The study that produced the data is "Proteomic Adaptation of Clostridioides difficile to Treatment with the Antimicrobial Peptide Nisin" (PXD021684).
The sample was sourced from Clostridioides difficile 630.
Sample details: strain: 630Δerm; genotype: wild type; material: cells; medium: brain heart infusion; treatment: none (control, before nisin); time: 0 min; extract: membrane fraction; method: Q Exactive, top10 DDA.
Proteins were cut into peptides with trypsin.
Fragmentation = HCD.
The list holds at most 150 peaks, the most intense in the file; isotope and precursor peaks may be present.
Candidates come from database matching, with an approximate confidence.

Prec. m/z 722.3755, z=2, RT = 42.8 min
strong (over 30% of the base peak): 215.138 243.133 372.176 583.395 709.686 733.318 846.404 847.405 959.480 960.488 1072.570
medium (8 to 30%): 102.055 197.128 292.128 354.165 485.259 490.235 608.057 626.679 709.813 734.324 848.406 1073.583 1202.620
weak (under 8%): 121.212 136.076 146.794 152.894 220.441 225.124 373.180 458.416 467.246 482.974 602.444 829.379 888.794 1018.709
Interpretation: ELELIINENNSR
Probability correct: 99%
Not ruled out: nothing close
Modified residues: none
Precursor error: -0.1 ppm
Matched intensity: 73%
From protein: PTS system, beta-glucoside-specific IIABC component, bglF3 (bglF3, Q184V3)
Protein positions: 464-475
Taxon: Clostridioides difficile
Neutral mass: 1442.736 Da
Interpreted peaks: 846.404 y7 | 847.405 y7 M+1 | 215.138 a2 | 243.133 b2 | 959.480 y8 | 372.176 b3 | 733.318 y6 | 1072.570 y9 | 960.488 y8 M+1 | 102.055 a1 | 734.324 y6 M+1 | 354.165 b3-H2O | 490.235 y4 | 1073.583 y9 M+1 | 485.259 b4 | 848.406 y7 M+2 | 829.379 y7-NH3 | 467.246 b4-H2O | 225.124 b2-H2O | 373.180 b3 M+1